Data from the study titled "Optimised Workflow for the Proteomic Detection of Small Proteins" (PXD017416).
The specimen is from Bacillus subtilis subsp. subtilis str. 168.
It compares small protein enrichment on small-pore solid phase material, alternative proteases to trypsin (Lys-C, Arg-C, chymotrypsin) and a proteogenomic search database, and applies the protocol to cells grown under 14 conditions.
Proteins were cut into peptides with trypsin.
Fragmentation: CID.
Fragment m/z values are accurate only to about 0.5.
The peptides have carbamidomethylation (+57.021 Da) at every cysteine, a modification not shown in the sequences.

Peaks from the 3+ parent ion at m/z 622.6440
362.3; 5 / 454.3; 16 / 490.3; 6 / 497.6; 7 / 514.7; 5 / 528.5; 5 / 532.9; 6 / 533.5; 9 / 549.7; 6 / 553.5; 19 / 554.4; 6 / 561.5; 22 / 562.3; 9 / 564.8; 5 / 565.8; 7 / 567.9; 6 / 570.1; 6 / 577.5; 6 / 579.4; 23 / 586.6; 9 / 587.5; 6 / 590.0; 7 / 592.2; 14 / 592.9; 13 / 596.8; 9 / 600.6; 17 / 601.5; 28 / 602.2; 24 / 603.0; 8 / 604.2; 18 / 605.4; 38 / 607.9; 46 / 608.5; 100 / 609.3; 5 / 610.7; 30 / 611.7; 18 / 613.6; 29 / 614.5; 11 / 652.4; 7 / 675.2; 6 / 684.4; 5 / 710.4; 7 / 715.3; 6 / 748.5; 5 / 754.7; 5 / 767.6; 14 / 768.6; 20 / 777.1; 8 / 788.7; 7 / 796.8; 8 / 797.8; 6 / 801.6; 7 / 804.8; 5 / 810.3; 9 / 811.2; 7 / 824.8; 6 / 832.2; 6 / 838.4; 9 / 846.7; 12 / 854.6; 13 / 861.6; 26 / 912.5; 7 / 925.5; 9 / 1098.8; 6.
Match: [+43.0058]-MGVHIEQSSSDVVIHGK
How sure: highly likely, 85%
Formula: C78H128N24O27S
Theoretical neutral mass: 1864.9101 Da
Precursor mass error: +0.0 ppm
Share of listed intensity explained: 22%
Backbone bonds with an ion: 11 of 16
Protein match: 3-phosphoshikimate 1-carboxyvinyltransferase (aroA, P20691)
Position in protein: 57-73
Organism: Bacillus subtilis
Order not shown by the fragments: G2-V3, H4-E6, I14-H15, G16-K17
Fragment annotation: y4 = 454.3; y5 = 553.5; y5 M+1 = 554.4; b11^2 = 607.9; y6 = 652.4; b6 = 710.4; y7 = 767.6; y14^2 = 768.6; b15^2 = 832.2; b7 = 838.4; y16^2 = 846.7; y8 = 854.6; b8 = 925.5